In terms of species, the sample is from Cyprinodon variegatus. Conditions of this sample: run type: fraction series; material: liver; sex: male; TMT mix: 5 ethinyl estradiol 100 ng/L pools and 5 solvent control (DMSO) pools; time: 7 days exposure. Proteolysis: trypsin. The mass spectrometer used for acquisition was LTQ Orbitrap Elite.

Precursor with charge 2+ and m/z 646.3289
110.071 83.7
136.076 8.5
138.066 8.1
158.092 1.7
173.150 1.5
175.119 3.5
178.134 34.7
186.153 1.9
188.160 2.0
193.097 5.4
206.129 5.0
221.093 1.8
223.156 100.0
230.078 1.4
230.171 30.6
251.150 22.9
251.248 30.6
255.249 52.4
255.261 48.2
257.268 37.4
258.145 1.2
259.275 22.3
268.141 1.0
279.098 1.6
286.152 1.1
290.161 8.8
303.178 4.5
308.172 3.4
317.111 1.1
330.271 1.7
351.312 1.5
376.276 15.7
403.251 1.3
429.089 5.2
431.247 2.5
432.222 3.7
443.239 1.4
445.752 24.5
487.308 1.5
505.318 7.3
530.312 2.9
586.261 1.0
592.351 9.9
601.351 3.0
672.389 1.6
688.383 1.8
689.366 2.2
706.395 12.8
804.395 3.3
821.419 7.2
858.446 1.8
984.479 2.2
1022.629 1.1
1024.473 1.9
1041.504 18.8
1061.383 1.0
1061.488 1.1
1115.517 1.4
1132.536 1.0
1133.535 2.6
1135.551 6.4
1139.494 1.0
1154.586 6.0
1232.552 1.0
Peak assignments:
- 110.07: imm H
- 136.08: imm Y
- 193.10: internal GY-CO
- 221.09: internal GY
- 223.16: a(2)
- 230.08: internal DN
- 230.17: cleaved tag
- 251.15: b(2)
- 279.10: internal YD
- 290.16: b(3)-H2O
- 308.17: b(3)
- 317.11: internal DNS
- 376.28: y(1)
- 487.31: y(2)-H2O
- 505.32: y(2)
- 586.26: b(5)
- 592.35: y(3)
- 688.38: y(4)-H2O
- 689.37: y(4)-NH3
- 706.40: y(4)
- 804.40: y(5)-NH3
- 821.42: y(5)
- 984.48: y(6)
- 1024.47: y(7)-NH3
- 1041.50: y(7)
- 1154.59: y(8)
Best hit: HIGYDNSEK[TMT6plex] (99%)
Calculated mass: 1290.6407 Da
Error: +2.0 ppm
Intensity explained: 53%
Backbone bonds with an ion: 8 of 8
Neutral mass: 1290.643 Da
Order not shown by the fragments: none